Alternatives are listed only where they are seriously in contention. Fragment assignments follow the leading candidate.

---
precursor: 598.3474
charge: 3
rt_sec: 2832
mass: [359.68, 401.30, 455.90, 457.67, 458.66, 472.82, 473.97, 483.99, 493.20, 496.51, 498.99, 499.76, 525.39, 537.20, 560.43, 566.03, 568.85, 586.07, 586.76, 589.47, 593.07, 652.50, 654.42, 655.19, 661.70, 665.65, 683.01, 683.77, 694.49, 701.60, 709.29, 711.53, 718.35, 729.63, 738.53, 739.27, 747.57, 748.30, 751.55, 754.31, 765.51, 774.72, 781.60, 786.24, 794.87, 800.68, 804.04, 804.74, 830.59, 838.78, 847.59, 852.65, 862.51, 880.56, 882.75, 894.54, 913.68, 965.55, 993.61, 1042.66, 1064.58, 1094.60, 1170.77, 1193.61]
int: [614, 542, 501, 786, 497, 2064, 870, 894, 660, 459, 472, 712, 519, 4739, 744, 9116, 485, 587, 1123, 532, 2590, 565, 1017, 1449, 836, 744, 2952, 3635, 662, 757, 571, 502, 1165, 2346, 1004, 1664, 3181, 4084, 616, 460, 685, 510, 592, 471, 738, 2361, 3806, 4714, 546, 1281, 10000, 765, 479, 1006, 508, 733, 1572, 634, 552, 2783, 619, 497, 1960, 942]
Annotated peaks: y6 729.63, y7 800.68, y8 913.68, y8^2+ 457.67, y9 1042.66, y10 1170.77, y10^2+ 586.07, y11^2+ 654.42, y12^2+ 683.01, y13^2+ 747.57, y14^2+ 804.04, y15^2+ 847.59, b7 751.55, b8 880.56, b9 993.61, b10 1064.58, b11 1193.61, b12^2+ 661.70, b13^2+ 718.35, b14^2+ 774.72, y6-H2O 711.53, y13-H2O^2+ 738.53, y15-H2O^2+ 838.78, b8-H2O 862.51
Hits: {"VSLEGHKEIAEKLLAR": "confident"}
PTMs: none; Calculated mass: 1792.0207 Da; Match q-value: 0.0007; Source protein: Ankyrin repeat domain-containing protein 2 (ANKRD2, A0A6J0V636); Protein positions: 156-171; Organism: Pogona vitticeps; Order not fixed by the main ion series: A15-R16

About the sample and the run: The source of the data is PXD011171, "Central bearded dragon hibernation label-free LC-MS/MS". The sample was prepared from Pogona vitticeps. The proteins had been digested by trypsin. Recorded on Orbitrap Fusion Lumos. Expect fragment mass errors of up to 0.5 m/z.